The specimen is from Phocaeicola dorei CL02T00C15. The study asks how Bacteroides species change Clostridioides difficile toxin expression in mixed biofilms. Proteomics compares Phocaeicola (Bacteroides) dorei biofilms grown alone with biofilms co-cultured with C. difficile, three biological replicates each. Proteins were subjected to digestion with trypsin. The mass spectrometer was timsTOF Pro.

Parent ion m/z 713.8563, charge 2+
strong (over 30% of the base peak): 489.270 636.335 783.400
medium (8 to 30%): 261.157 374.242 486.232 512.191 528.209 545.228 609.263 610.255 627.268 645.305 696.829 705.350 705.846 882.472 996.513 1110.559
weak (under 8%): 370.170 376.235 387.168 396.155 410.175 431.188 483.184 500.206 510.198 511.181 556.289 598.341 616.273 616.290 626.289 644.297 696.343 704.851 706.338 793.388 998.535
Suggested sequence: GTASNNVFFDINK
ID confidence: 0.99
Modifications: none
Chemical formula: C63H95N17O21
Theoretical neutral mass: 1425.6888 Da
Mass error: +6.4 ppm
Matched intensity: 67%
Cleavages seen: 8 of 12
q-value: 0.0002
Observed mass: 1425.698 Da
Fragment matches:
261.157 y2
374.242 y3
489.270 y4
636.335 y5
783.400 y6
882.472 y7
996.513 y8
1110.559 y9
431.188 b5
545.228 b6
644.297 b7
528.209 b6-NH3
626.289 b7-H2O
627.268 b7-NH3
704.851 precursor-H2O++
705.350 precursor-NH3++
705.846 precursor-NH3++ 13C